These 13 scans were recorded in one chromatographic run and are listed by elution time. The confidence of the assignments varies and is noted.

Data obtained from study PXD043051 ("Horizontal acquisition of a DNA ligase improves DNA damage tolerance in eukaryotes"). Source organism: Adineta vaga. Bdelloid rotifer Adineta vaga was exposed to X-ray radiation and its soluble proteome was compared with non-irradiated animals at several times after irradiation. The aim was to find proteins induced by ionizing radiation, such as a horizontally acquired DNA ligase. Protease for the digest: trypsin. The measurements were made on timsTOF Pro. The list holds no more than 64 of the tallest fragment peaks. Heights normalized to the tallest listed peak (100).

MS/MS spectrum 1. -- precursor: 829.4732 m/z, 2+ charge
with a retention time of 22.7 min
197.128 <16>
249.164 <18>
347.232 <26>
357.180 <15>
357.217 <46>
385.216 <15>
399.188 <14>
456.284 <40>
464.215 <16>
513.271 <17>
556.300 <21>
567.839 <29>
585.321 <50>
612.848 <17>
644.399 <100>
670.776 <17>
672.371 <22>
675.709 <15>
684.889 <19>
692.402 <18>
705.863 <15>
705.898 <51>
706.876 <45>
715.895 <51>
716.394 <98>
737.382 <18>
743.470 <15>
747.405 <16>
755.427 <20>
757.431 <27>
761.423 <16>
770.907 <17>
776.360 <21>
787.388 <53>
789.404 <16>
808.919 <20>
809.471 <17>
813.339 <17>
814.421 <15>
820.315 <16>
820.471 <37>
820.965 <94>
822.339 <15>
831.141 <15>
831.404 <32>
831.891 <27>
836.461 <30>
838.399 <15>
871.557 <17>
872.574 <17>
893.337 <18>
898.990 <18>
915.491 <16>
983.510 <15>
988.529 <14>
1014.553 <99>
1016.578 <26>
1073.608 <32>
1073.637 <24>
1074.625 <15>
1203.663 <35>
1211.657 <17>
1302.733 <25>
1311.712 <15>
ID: VKEVESDKVPVTVTK (0.45); or VKD(me)VESDKVPVTVTK (0.40)
Peak annotations (best match): y3+ 347.232; y6+ 644.399; y7+ 743.470; y8+ 871.557; y10+ 1073.608; y13++ 715.895; b3+ 357.217; b4+ 456.284; b5+ 585.321; b7+ 787.388; b8+ 915.491; b9+ 1014.553; b10++ 556.300; b12+ 1311.712; b13++ 705.898; y13-H2O++ 706.876; b14-H2O++ 747.405; parent-H2O++ 820.471; parent-NH3++ 820.965; internal VP 197.128

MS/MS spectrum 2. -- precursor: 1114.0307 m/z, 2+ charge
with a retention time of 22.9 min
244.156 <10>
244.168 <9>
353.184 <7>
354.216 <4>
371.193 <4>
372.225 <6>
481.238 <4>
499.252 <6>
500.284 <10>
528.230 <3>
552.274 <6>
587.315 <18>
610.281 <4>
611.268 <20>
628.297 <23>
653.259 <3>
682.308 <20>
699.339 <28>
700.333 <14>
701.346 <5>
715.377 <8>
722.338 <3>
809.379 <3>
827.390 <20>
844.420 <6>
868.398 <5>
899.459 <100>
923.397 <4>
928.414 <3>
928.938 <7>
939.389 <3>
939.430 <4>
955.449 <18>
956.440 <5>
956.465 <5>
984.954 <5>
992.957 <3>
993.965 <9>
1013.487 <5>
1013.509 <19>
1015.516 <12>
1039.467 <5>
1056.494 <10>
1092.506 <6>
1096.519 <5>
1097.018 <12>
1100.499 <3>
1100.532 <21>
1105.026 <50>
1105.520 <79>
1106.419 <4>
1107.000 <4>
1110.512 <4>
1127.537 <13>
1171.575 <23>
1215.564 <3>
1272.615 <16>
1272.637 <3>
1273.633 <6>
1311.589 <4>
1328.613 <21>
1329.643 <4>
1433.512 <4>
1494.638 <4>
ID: unidentified

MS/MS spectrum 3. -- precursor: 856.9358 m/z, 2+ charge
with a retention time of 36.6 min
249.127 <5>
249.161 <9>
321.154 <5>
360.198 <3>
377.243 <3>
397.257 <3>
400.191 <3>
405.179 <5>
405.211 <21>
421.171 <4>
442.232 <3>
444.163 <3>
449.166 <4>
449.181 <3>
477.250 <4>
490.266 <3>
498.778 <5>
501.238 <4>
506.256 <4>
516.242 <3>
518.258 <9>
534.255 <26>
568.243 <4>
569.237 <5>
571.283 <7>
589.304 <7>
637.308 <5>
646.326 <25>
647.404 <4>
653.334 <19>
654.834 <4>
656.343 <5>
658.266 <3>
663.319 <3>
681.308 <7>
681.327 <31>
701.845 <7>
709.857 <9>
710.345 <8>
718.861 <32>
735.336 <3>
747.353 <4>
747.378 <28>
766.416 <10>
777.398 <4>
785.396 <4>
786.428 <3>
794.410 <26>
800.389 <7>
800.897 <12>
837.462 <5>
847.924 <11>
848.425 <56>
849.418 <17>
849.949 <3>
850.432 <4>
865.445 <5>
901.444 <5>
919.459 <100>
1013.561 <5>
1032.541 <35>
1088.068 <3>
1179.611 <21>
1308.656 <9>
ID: LYQEFIATTGK(cam)DNR (0.65)
Peak annotations: y4+ 589.304; y5+ 646.326; y6+ 747.378; y7+ 848.425; y8+ 919.459; y9+ 1032.541; y10+ 1179.611; y11+ 1308.656; y11++ 654.834; y12++ 718.861; y13++ 800.389; b3+ 405.211; b4+ 534.255; b5+ 681.327; b6+ 794.410; b7+ 865.445; y8-H2O+ 901.444; y12-H2O++ 709.857; y12-NH3++ 710.345; b4-H2O+ 516.242; b5-H2O+ 663.319; a2+ 249.161; a5+ 653.334; a6+ 766.416; parent-H2O++ 847.924; internal QEF 405.179; internal YQE 421.171; internal QEFI 518.258; internal YQEF 568.243; y13++ isotope 800.897

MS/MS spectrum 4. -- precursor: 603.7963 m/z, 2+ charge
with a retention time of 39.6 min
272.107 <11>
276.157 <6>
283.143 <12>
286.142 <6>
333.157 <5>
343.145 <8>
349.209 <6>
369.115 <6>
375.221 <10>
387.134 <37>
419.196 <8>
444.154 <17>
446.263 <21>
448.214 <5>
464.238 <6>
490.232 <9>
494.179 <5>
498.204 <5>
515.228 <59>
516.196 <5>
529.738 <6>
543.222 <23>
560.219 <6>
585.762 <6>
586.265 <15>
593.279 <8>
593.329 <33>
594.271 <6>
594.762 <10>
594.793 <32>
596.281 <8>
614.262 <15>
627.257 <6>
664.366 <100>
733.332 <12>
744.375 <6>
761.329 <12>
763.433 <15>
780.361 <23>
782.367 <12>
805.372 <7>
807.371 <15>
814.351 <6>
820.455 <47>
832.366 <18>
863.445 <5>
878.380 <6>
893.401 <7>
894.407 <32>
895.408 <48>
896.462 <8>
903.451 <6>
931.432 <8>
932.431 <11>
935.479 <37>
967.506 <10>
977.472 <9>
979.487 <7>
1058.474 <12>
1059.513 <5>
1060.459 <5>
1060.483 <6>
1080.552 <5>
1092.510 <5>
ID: C(pyrocam)KDGVAFAVEK (0.75)
Peak annotations: y2+ 276.157; y3+ 375.221; y4+ 446.263; y5+ 593.329; y6+ 664.366; y7+ 763.433; y8+ 820.455; y9+ 935.479; b2+ 272.107; b3+ 387.134; b4+ 444.154; b5+ 543.222; b6+ 614.262; b7+ 761.329; b8+ 832.366; b9+ 931.432; b10+ 1060.483; b8-H2O+ 814.351; a5+ 515.228; a6+ 586.265; a7+ 733.332; parent-H2O++ 594.793

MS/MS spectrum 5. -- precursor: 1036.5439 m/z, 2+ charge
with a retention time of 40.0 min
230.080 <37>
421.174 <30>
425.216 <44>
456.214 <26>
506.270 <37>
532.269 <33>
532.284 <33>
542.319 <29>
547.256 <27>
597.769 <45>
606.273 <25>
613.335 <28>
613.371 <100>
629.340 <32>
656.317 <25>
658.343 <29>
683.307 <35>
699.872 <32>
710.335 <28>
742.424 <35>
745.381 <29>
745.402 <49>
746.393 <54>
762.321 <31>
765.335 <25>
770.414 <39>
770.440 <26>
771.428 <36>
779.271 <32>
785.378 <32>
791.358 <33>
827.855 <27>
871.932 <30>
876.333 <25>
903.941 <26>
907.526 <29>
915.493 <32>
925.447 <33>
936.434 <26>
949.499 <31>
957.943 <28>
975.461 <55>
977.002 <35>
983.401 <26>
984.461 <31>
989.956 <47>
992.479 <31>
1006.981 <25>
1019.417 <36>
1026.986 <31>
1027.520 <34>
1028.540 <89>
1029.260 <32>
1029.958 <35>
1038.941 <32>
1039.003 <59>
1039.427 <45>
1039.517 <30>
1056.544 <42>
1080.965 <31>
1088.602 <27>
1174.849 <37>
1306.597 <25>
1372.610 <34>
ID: KE(me)AAWAVTNATSGGTPQQIK (0.30); or K(me)EAAWAVTNATSGGTPQQIK (0.10)
Peak annotations (best match): y5+ 613.371; y7+ 771.428; y9+ 915.493; b7+ 770.414; b10+ 1056.544; b10-NH3+ 1039.517; a7+ 742.424; parent-H2O++ 1027.520

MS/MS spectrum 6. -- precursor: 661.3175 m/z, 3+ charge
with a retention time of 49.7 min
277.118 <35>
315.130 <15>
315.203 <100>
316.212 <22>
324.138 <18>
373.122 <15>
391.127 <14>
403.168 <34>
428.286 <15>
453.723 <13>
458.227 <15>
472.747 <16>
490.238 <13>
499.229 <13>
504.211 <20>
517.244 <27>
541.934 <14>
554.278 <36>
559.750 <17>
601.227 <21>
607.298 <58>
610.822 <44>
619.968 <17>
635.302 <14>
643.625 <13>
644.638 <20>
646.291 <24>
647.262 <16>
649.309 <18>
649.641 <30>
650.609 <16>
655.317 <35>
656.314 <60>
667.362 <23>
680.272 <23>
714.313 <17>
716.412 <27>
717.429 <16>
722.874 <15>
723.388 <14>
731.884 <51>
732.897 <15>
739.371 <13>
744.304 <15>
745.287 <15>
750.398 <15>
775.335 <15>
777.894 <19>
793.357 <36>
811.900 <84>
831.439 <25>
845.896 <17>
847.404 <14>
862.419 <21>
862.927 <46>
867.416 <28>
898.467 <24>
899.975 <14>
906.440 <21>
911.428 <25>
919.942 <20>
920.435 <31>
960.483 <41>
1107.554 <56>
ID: GSNTC(cam)ELLFEDC(cam)K(me)VPAK (0.65); or GSNTC(cam)ELLFED(me)C(cam)KVPAK (0.15)
Peak annotations (best match): y3+ 315.203; y6+ 716.412; y7+ 831.439; y8+ 960.483; y9+ 1107.554; y9++ 554.278; y10++ 610.822; y11++ 667.362; y12++ 731.884; y13++ 811.900; y14++ 862.419; y12-H2O++ 722.874; b7-H2O+ 744.304; b7-NH3+ 745.287; parent-H2O+++ 655.317; internal TC(cam)E 391.127; internal C(cam)EL 403.168; internal TC(cam)EL 504.211; internal DC(cam)K(me)V 517.244

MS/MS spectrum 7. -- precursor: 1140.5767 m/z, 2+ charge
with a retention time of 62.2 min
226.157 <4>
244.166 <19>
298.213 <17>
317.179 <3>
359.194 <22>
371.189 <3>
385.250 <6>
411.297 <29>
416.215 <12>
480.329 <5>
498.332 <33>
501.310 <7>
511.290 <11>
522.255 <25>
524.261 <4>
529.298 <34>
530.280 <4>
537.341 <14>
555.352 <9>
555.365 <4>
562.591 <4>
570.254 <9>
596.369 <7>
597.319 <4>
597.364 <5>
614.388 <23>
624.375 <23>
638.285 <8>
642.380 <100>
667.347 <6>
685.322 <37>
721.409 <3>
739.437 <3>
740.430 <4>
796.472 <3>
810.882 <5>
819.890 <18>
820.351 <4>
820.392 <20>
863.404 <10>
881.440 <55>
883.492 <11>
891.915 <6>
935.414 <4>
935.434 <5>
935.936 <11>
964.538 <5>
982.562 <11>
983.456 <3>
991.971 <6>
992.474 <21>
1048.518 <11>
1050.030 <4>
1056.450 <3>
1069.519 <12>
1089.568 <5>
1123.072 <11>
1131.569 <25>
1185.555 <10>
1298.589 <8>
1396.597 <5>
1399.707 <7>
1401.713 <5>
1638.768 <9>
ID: AIIISGSPGSVNDSTPVYYDPK (0.75)
Peak annotations: y2+ 244.166; y3+ 359.194; y4+ 522.255; y5+ 685.322; y7+ 881.440; y9+ 1069.519; y11+ 1298.589; y15+ 1638.768; y15++ 819.890; y16++ 863.404; y17++ 891.915; y18++ 935.434; y19++ 991.971; y20++ 1048.518; b3+ 298.213; b4+ 411.297; b5+ 498.332; b6+ 555.352; b7+ 642.380; b8+ 739.437; b10+ 883.492; b11+ 982.562; b15+ 1399.707; y2-H2O+ 226.157; y15-H2O++ 810.882; y19-NH3++ 983.456; b6-H2O+ 537.341; b7-H2O+ 624.375; b11-H2O+ 964.538; a7+ 614.388; parent-H2O++ 1131.569; internal PGSVND 570.254; internal PVYYD 638.285; y15++ isotope 820.392; y18++ isotope 935.936

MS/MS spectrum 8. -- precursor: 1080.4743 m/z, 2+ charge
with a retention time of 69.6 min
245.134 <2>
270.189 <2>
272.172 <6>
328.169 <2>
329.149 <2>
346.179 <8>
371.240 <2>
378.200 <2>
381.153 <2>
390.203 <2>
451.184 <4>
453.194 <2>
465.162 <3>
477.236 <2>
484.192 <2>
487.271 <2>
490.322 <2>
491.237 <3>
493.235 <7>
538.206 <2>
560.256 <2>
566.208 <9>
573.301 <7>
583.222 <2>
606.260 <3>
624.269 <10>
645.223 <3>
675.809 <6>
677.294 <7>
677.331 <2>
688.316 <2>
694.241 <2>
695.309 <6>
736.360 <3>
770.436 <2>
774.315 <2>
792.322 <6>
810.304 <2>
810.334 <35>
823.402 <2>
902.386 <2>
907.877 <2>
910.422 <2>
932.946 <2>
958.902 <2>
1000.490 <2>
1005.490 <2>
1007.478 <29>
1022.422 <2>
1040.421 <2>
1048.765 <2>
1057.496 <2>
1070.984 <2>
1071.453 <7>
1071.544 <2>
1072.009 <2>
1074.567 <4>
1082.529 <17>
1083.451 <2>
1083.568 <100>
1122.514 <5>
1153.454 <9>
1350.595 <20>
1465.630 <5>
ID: unidentified

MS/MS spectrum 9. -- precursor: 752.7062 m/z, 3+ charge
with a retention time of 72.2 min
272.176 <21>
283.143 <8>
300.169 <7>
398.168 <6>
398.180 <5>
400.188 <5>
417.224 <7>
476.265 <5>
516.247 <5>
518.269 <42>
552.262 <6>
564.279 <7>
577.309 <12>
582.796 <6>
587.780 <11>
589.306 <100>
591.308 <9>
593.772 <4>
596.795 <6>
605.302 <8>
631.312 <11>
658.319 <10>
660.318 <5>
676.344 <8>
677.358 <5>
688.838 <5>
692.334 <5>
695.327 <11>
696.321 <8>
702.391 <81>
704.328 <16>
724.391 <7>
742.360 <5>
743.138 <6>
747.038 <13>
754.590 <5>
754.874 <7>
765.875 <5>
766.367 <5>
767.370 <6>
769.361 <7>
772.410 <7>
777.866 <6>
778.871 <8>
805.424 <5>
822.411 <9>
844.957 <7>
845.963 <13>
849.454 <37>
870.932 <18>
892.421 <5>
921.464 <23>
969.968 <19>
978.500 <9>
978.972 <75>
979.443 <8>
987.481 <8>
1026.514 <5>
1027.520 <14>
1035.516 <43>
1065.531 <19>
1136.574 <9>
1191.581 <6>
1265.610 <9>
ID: WLDTPLHQEASEFLAT(fo)QNK (0.80)
Peak annotations: y4+ 518.269; y5+ 589.306; y6+ 702.391; y7+ 849.454; y8+ 978.500; y9+ 1065.531; y10+ 1136.574; y11+ 1265.610; y13++ 765.875; y14++ 822.411; y15++ 870.932; y16++ 921.464; y17++ 978.972; y18++ 1035.516; b2+ 300.169; b4+ 516.247; b10+ 1191.581; b12++ 704.328; b13++ 777.866; y12-NH3++ 688.838; y17-H2O++ 969.968; y18-H2O++ 1026.514; b9-NH3++ 552.262; b10-NH3++ 587.780; b11-NH3++ 631.312; b12-H2O++ 695.327; b13-NH3++ 769.361; a2+ 272.176; parent-NH3+++ 747.038; internal PLHQ 476.265; internal PLHQEA 676.344

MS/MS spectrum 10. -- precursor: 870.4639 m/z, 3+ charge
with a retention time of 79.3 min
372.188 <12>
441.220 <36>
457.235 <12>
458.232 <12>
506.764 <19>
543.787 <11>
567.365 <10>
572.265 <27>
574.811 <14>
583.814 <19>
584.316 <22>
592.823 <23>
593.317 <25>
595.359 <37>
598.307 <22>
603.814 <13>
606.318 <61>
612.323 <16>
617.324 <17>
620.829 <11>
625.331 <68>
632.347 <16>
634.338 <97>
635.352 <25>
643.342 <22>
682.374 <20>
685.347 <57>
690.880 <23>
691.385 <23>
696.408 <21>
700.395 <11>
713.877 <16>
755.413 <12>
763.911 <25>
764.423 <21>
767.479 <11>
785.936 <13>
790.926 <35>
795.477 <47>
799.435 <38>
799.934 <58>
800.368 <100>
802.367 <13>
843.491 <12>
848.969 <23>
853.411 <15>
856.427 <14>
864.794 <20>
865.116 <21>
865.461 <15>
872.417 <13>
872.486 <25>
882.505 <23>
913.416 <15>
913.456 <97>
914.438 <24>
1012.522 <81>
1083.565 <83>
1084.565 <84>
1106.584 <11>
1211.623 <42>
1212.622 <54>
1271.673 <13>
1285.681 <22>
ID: unidentified

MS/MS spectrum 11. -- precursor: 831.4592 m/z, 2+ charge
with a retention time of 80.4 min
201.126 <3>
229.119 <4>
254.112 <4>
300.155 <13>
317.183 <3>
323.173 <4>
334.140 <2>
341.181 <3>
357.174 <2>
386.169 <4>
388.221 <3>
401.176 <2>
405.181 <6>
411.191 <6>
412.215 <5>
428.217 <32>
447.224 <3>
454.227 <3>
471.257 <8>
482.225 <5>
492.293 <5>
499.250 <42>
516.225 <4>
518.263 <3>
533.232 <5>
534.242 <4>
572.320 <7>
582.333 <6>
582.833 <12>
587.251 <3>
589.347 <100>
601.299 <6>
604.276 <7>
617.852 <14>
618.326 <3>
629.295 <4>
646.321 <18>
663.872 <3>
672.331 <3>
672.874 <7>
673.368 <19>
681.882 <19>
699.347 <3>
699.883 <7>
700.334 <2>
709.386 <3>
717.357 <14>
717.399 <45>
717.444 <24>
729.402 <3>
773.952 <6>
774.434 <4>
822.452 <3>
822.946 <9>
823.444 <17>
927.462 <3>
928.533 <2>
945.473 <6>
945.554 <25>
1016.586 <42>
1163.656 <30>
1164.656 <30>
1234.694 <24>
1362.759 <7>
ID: DIAQAFADLKPGFVR(me) (0.85)
Theoretical neutral mass: 1660.8937 Da
Matched intensity: 86%
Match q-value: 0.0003
Peak annotations: y4+ 492.293; y5+ 589.347; y6+ 717.444; y8+ 945.554; y9+ 1016.586; y10+ 1163.656; y10++ 582.333; y11+ 1234.694; y11++ 617.852; y12+ 1362.759; y12++ 681.882; y13++ 717.399; y14++ 773.952; b2+ 229.119; b3+ 300.155; b4+ 428.217; b5+ 499.250; b6+ 646.321; b7+ 717.357; b9+ 945.473; y5-NH3+ 572.320; y8-NH3+ 928.533; y12-H2O++ 672.874; y12-NH3++ 673.368; b4-NH3+ 411.191; b5-NH3+ 482.225; b6-NH3+ 629.295; b7-H2O+ 699.347; b7-NH3+ 700.334; b9-H2O+ 927.462; a2+ 201.126; a5+ 471.257; a6+ 618.326; parent-H2O++ 822.452; parent-NH3++ 822.946; internal FAD 334.140; internal AFAD 405.181; internal FADL 447.224; parent-NH3++ isotope 823.444; y10+ isotope 1164.656

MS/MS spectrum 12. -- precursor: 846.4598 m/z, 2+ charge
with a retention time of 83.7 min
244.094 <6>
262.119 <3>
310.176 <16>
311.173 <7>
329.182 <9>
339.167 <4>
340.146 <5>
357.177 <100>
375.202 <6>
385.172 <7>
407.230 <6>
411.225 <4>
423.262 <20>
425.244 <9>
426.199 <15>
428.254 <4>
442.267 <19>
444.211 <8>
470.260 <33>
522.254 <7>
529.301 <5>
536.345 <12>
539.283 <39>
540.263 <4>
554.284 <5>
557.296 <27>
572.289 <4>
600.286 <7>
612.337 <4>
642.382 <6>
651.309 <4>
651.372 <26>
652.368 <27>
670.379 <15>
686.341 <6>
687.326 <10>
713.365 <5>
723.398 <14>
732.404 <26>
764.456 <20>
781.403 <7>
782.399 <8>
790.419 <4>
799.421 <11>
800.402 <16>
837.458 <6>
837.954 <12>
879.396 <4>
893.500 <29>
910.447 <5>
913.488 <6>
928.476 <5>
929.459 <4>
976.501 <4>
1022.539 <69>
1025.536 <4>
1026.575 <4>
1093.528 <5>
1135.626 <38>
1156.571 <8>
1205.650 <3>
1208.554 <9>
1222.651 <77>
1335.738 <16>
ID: unidentified

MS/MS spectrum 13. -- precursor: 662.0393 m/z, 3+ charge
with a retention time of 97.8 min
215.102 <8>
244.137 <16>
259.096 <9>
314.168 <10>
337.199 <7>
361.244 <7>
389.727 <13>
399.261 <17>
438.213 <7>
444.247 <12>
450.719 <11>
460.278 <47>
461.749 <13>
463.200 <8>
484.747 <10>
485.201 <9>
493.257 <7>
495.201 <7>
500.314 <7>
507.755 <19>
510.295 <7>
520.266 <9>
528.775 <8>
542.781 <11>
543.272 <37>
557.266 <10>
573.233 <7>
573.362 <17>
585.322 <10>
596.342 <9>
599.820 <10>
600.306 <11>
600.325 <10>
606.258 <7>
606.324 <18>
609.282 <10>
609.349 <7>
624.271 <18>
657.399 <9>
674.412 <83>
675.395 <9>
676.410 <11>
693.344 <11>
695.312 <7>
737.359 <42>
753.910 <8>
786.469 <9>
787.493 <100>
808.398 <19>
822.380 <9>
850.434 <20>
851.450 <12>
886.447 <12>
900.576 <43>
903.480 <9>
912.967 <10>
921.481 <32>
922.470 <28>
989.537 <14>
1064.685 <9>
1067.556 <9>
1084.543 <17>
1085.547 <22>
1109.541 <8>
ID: KHGDGELLAYIITVALE(me)K (0.50)
Peak annotations: y5+ 573.362; y6+ 674.412; y7+ 787.493; y8+ 900.576; b4+ 438.213; b6+ 624.271; b7+ 737.359; b8+ 850.434; b9+ 921.481; b10+ 1084.543; b10++ 542.781; b6-H2O+ 606.258; b9-H2O+ 903.480; b10+ isotope 1085.547